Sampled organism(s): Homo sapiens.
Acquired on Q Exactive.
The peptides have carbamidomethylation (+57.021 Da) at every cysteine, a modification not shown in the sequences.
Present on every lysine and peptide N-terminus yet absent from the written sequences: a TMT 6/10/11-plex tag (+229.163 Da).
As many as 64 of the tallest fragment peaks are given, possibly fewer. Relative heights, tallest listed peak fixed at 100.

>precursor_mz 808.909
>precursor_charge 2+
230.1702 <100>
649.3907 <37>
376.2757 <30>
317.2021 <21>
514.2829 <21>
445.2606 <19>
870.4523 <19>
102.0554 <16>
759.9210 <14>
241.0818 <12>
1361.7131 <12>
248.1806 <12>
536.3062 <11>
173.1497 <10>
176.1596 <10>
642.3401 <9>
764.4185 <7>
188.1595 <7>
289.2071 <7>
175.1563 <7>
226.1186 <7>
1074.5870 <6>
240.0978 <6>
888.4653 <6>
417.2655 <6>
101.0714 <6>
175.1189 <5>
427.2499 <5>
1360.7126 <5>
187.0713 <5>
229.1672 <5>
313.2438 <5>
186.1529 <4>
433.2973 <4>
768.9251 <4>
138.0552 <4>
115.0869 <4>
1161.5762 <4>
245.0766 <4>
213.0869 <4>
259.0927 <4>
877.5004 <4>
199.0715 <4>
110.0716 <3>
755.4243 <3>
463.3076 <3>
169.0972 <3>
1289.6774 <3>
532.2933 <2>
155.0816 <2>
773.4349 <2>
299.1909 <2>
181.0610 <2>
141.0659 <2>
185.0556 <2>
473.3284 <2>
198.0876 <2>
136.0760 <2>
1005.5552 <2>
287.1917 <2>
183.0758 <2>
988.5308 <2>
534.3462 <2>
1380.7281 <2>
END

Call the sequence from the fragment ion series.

A precursor at m/z 808.909 with charge 2+ means a neutral mass of 1615.803 Da.

y fragments, read from the C-terminus, starting with one water and one proton (19.018):
y1 376.2757: +357.2579 = K(+229.16)
y2 536.3062: +160.0305 = C(+57.02)
y3 649.3907: +113.0845 = L/I
y4 764.4185: +115.0278 = D
y5 877.5004: +113.0819 = L/I
y6 1005.5552: +128.0548 = Q
How far from the last y ion to MH+? 611.26 = an unresolved gap

For the b series, read from the N-terminus and start from a proton (1.007):
b1 317.2021: +316.1948 = S with the terminal +229.16
b2 445.2606: +128.0585 = Q

b 445.2606 plus y 1005.5552 differs from the neutral mass plus two protons by 167.00 = S(+79.97)

Peptide match SQS(ph)QLDLCK; calc. mass 1615.805 Da. Caveat: nothing in these steps tells L from I.

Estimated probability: 99%
Marked peaks: y1 = 376.2757, y2 = 536.3062, y3 = 649.3907, y4 = 764.4185, y5 = 877.5004, y6 = 1005.5552, b1 = 317.2021, b2 = 445.2606, y6-NH3 = 988.5308, y7-H3PO4 = 1074.5870, b2-H2O = 427.2499, b3-H3PO4 = 514.2829, b4-H3PO4 = 642.3401, b5-H3PO4 = 755.4243, b6-H3PO4 = 870.4523, a1 = 289.2071, a2 = 417.2655, p-H3PO4^2 = 759.9210, imm(Q) = 101.0714, cleaved tag = 230.1702